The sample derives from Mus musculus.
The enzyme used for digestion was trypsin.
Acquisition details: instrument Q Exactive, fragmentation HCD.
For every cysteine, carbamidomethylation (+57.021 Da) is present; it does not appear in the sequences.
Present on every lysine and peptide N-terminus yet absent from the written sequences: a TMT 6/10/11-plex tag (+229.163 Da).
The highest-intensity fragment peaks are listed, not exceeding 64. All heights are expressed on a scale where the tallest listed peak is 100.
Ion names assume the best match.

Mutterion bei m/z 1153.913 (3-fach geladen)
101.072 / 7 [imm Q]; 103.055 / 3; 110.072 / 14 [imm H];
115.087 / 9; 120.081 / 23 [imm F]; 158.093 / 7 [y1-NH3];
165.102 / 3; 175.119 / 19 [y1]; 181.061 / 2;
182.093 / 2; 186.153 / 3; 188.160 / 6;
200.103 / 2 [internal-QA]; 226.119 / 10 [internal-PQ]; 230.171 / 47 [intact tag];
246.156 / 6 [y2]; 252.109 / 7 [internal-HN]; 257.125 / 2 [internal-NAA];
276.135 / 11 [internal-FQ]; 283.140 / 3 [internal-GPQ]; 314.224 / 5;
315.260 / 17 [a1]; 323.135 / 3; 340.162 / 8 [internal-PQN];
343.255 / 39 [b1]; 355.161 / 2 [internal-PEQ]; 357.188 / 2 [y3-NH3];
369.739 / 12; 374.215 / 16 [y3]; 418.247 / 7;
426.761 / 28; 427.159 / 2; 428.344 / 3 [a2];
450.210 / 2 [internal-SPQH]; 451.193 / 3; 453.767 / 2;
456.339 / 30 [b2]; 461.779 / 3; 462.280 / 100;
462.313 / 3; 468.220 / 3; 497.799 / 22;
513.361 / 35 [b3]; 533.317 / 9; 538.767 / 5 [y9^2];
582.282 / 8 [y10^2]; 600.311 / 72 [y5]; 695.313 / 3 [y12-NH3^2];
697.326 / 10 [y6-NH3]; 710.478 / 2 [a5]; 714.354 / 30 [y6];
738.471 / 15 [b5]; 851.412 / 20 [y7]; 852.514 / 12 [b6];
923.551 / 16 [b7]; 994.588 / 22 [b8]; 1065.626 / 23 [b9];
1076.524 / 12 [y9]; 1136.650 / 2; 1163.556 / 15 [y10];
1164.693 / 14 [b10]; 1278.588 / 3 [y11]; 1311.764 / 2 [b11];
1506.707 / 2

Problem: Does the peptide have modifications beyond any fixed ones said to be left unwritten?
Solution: No.

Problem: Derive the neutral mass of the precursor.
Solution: M = (m/z − 1.00728) × 3 = 3458.717 Da.

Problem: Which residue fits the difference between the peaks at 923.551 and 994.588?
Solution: Delta = 71.037; match: alanine (A) (residue mass 71.037).

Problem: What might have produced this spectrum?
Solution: LLGPQNAAAVFQAQNSDVQDSPQHNPEQAR
ID confidence: very high
Close rivals: n/a

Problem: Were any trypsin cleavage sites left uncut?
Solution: None.

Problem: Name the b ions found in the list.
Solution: b1, b2, b3, b5, b6, b7, b8, b9, b10 and b11.